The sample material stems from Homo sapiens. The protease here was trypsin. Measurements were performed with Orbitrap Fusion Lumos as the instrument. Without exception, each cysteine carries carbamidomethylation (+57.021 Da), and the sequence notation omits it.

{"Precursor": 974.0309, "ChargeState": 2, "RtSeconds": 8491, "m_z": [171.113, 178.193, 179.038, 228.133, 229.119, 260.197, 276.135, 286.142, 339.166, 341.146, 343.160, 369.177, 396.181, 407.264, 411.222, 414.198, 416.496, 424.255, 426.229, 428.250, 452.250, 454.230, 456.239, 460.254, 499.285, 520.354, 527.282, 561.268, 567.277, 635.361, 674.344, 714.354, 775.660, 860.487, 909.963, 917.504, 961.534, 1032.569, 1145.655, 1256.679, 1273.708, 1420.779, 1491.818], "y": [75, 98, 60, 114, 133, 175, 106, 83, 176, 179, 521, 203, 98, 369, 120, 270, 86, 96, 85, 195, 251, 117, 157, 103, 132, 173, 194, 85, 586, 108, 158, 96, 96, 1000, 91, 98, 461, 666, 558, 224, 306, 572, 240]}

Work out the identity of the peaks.
860.487,y7
1032.569,y9
1420.779,y12
1145.655,y10
343.160,b4
961.534,y8
407.264,y3
1273.708,y11
1491.818,y13
1256.679,y11-NH3
527.282,b6
341.146,PNE internal
260.197,y2
520.354,y4
674.344,b7
229.119,LD internal
499.285,a6
454.230,PNEI internal
228.133,b3
276.135,FQ internal
460.254,LAFQ internal
286.142,GLD internal
171.113,GL internal

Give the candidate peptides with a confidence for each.
GGLDLAFQLATPNEIFLK [confident]